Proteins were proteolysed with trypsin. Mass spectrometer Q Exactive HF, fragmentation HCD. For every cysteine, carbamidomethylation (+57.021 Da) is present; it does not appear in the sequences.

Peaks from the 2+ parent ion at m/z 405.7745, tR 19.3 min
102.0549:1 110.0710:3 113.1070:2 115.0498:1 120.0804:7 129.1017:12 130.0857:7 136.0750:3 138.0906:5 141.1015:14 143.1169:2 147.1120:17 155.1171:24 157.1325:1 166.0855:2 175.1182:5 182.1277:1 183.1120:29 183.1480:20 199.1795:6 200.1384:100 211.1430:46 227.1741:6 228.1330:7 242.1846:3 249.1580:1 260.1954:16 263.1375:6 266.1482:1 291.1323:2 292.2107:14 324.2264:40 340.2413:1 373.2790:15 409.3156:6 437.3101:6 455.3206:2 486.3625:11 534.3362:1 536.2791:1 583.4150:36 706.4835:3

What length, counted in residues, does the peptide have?
The peptide has 7 residues.

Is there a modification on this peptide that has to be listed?
None to report.

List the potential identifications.
NLPLLLK
Match confidence: almost certain, 99%

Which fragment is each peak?
200.1384	a2
211.1430	LP internal
324.2264	LPL internal
583.4150	y5
183.1480	LP-CO internal
147.1120	y1
260.1954	y2
373.2790	y3
292.2107	y5(2+)
129.1017	y1-H2O
486.3625	y4
228.1330	b2
130.0857	y1-NH3
437.3101	LPLL internal
227.1741	LL internal
199.1795	LL-CO internal
242.1846	y2-H2O
340.2413	y6-NH3(2+)

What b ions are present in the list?
b2.

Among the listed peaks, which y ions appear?
y1, y2, y3, y4 and y5.